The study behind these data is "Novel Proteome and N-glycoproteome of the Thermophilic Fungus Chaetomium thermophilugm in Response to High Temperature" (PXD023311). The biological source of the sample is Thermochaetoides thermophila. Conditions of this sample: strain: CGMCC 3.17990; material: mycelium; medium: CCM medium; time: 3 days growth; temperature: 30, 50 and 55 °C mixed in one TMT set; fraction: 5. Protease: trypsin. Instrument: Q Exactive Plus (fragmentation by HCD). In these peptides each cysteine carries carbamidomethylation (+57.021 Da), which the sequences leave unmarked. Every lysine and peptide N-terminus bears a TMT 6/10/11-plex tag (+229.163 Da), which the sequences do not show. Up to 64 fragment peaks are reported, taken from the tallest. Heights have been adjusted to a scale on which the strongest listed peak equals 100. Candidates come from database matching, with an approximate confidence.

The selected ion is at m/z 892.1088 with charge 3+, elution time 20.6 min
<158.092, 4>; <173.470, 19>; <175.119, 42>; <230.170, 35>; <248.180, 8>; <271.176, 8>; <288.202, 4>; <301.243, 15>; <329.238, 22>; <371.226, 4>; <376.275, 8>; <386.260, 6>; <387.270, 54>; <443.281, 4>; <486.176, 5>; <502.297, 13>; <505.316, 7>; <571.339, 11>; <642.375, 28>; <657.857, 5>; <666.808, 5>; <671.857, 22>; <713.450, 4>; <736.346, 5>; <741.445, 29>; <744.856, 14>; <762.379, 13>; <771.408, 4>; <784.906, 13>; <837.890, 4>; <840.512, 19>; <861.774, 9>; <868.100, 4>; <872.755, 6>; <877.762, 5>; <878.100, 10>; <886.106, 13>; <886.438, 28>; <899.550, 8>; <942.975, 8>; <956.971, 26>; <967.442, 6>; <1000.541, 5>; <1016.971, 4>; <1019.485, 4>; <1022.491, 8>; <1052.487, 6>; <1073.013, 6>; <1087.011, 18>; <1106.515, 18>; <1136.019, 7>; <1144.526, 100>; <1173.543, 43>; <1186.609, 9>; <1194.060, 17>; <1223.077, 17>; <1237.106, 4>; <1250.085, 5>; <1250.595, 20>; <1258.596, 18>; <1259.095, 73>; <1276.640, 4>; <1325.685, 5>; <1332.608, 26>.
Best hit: VGGQAVVCGERPESQEMEDVLR (0.99)
Formula: C107[13C]4H185N32[15N]O39S2
Theoretical neutral mass: 2673.3053 Da
Intensity explained: 76%
Measured neutral mass: 2673.305 Da
Assignments: b19++ 1144.526, y3 387.270, y21++ 1173.543, y1 175.119, intact tag 230.170, b6 741.445, precursor-NH3+++ 886.438, b5 642.375, y11 1332.608, b16++ 956.971, b1 329.238, b11++ 671.857, b21++ 1250.595, b7 840.512, b18++ 1087.011, y9 1106.515, b20++ 1194.060, a1 301.243, y12++ 744.856, y6 762.379, y4 502.297, precursor-H2O+++ 886.106, b13++ 784.906, b4 571.339, b10 1186.609, y2-NH3 271.176, b17++ 1022.491, b19-NH3++ 1136.019, y18++ 1052.487, y16++ 967.442, b2 386.260, b8 1000.541, y12-NH3++ 736.346, b11-NH3 1325.685, y11++ 666.808, b3 443.281, y14++ 837.890, a6 713.450, y8 1019.485, y2 288.202, y17++ 1016.971, y1-NH3 158.092